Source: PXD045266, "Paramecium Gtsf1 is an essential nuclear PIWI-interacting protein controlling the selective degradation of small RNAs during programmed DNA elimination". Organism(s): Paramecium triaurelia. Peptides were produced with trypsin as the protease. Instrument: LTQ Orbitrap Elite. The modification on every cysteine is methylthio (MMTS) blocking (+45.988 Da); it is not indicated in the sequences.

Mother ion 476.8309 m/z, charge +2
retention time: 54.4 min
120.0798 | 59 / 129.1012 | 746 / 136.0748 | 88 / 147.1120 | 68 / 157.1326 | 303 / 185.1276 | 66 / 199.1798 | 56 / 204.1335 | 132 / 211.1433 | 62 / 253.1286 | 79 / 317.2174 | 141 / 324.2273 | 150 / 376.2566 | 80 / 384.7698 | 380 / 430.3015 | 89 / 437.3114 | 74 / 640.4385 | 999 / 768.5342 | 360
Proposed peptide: AIKPIILGK
ID confidence: 75%
Could also be: AIKPIIIGK 25%
I/L variants: identical fragment masses.
Observed mass: 951.647 Da
Peak annotations for the leading candidate: 129.10 is y1-H2O | 147.11 is y1 | 157.13 is a2 | 185.13 is b2 | 204.13 is y2 | 211.14 is internal-PI | 317.22 is y3 | 324.23 is internal-PII | 376.26 is y7-NH3^2+ | 384.77 is y7^2+ | 430.30 is y4 | 437.31 is internal-PIIL | 640.44 is y6 | 768.53 is y7